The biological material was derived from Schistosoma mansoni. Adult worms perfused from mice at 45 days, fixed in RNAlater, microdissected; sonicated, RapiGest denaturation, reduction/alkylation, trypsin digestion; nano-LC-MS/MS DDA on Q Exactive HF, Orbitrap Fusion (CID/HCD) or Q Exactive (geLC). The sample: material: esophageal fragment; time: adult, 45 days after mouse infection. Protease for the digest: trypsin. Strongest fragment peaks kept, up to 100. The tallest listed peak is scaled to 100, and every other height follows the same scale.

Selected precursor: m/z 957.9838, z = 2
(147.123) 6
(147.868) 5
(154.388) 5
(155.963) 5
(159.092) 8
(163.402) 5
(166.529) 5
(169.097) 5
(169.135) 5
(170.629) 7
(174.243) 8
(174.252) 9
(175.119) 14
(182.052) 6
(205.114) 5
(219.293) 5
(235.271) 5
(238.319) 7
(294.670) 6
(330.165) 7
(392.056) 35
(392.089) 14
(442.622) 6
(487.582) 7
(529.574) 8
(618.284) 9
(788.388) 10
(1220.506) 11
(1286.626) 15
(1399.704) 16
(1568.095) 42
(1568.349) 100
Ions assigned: 1399.704 is y13; 1286.626 is y12; 175.119 is y1; 788.388 is y7; 618.284 is y5; 159.092 is W immonium; 330.165 is b3
Ranked matches:
1. DLTWIDNVVAGIAEQDR [very likely]
Chemical formula: C83H131N23O29; Explained intensity: 20%; Backbone bonds with an ion: 6 of 16; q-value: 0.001; Neutral mass: 1913.953 Da; Residues the ladder does not order: D1-T3, D6-A10, G11-I12, A13-D16